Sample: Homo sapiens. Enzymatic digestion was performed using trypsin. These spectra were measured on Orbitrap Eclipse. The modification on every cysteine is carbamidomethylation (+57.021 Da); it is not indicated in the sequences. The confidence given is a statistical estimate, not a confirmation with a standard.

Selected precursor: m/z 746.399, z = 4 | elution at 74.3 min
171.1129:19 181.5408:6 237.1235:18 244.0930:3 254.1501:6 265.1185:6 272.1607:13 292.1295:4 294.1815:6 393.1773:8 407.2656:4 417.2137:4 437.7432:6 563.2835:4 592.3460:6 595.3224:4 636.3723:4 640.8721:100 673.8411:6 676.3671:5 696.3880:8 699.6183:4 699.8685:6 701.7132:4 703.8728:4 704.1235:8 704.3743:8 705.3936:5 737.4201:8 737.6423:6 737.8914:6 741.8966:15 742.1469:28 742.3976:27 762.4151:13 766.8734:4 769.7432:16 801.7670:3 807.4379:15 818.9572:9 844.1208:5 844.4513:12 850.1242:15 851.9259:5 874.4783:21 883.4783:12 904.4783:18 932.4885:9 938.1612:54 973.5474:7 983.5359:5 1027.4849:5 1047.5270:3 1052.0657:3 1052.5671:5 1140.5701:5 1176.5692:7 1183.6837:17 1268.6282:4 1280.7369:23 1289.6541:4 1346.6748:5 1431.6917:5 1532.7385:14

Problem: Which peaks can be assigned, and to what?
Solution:
ion	m/z
y2 +FK	294.1815
y3 +L	407.2656
y6 +AAS	636.3723
y7 +T	737.4201
y8 +H	874.4783
y8 2+	437.7432
y9 +V	973.5474
y11 +PL	1183.6837
y11 2+	592.3460
y12 +P	1280.7369
y12 2+	640.8721
y13 2+ +E	705.3936
y14 2+ +N	762.4151
y15 2+ +L	818.9572
y16 2+ +E	883.4783
y18 2+ +SI	983.5359
y19 2+ +H	1052.0657
y19 3+	701.7132
y21 3+ +GF	769.7432
y22 3+ +L	807.4379
y23 3+ +Q	850.1242
y24 3+ +Y	904.4783
y25 3+ +T	938.1612
y25 4+	703.8728
b2 +AV	171.1129
b3 +T	272.1607
b5 +YQ	563.2835
b6 +L	676.3671
b12	1346.6748
b12 2+	673.8411
b15 2+ +LNE	851.9259
y13-H2O 2+	696.3880
b3-H2O	254.1501
b4-H2O	417.2137
precursor-H2O 4+	741.8966
precursor-NH3 4+	742.1469
int(TY-CO)	237.1235
int(NE)	244.0930
int(TY)	265.1185
int(YQ)	292.1295
int(TYQ)	393.1773
y25 4+ isotope	704.1235
y25 4+ 2nd isotope	704.3743
precursor-NH3 4+ isotope	742.3976
y19 2+ isotope	1052.5671

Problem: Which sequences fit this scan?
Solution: AVTYQLGFHSIELNEPPLVHTAASLFK [very strong, 99%]